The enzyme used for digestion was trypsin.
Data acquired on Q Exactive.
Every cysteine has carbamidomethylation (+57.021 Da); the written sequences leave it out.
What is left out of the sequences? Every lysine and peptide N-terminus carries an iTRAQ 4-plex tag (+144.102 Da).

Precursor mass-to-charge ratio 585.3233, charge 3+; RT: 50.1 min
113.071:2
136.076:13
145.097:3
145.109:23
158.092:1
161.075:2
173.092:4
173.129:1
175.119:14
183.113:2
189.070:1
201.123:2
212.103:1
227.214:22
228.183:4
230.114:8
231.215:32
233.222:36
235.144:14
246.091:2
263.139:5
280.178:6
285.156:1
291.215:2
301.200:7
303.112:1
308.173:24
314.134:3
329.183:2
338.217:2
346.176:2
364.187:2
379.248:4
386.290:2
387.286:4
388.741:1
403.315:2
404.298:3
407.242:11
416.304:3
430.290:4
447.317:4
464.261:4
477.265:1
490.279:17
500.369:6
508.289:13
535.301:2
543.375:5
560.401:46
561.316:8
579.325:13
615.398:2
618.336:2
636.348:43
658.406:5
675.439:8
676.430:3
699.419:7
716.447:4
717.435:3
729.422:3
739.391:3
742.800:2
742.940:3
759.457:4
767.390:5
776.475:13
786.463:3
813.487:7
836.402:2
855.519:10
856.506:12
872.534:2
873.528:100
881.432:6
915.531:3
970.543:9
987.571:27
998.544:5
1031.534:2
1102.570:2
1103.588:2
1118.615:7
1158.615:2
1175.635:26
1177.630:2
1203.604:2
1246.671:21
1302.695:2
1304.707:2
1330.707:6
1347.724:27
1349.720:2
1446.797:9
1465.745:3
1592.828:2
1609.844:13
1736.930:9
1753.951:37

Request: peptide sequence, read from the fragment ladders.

Neutral precursor mass: 1752.948 Da, from m/z 585.3233 at charge 3+.

We read the y series from the C-terminus, starting from water plus a proton (19.018):
y1 175.119: +156.101 = R
y2 447.317: +272.198 = K(+144.10)
y3 560.401: +113.084 = L/I
y5 776.475: +216.074 = a mass that would fit D + T, or E + S
y6 873.528: +97.053 = P
y7 987.571: +114.043 = N
y8 1118.615: +131.044 = M
y9 1175.635: +57.020 = G
y10 1246.671: +71.036 = A
y11 1347.724: +101.053 = T
y12 1446.797: +99.073 = V
From: last y ion; to: whole peptide (MH+); difference: 307.16 = Y with the terminal +144.10

Take a proton (1.007) as the start and read the b series from the N-terminus:
b1 308.173: +307.166 = Y with the terminal +144.10
b2 407.242: +99.069 = V
b3 508.289: +101.047 = T
b4 579.325: +71.036 = A
b5 636.348: +57.023 = G
b6 767.390: +131.042 = M
b7 881.432: +114.042 = N

Together the steps give YVTAGMNP[216.074 Da]LKR, with each open stretch written as its mass. Read L as L or I.

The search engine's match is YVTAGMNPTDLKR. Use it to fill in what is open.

TD accounts for the 216.074 gap (calc. 216.075).
Peptide mass: 1752.944 Da (calculated).

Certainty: near certain, 99%
What each peak is: 136.08 (immonium Y); 145.10 (internal-TA-CO); 145.11 (cleaved tag); 158.09 (y(1)-NH3); 161.08 (internal-GM-CO); 173.09 (internal-TA); 173.13 (internal-VT-CO); 175.12 (y(1)); 183.11 (internal-VT-H2O); 189.07 (internal-GM); 201.12 (internal-VT); 212.10 (internal-NP); 230.11 (internal-TAG); 246.09 (internal-MN); 280.18 (a(1)); 303.11 (internal-GMN); 308.17 (b(1)); 314.13 (internal-PTD); 329.18 (internal-VTAG); 338.22 (y(4)^2); 379.25 (a(2)); 386.29 (internal-LK); 388.74 (y(5)^2); 407.24 (b(2)); 430.29 (y(2)-NH3); 447.32 (y(2)); 490.28 (b(3)-H2O); 508.29 (b(3)); 543.38 (y(3)-NH3); 560.40 (y(3)); 561.32 (b(4)-H2O); 579.33 (b(4)); 618.34 (b(5)-H2O); 636.35 (b(5)); 658.41 (y(4)-NH3); 699.42 (internal-PTDLK); 739.39 (a(6)); 767.39 (b(6)); 776.48 (y(5)); 855.52 (y(6)-H2O); 856.51 (y(6)-NH3); 873.53 (y(6)); 881.43 (b(7)); 970.54 (y(7)-NH3); 987.57 (y(7)); 1118.62 (y(8)); 1158.62 (y(9)-NH3); 1175.64 (y(9)); 1246.67 (y(10)); 1347.72 (y(11)); 1446.80 (y(12)); 1753.95 (prec)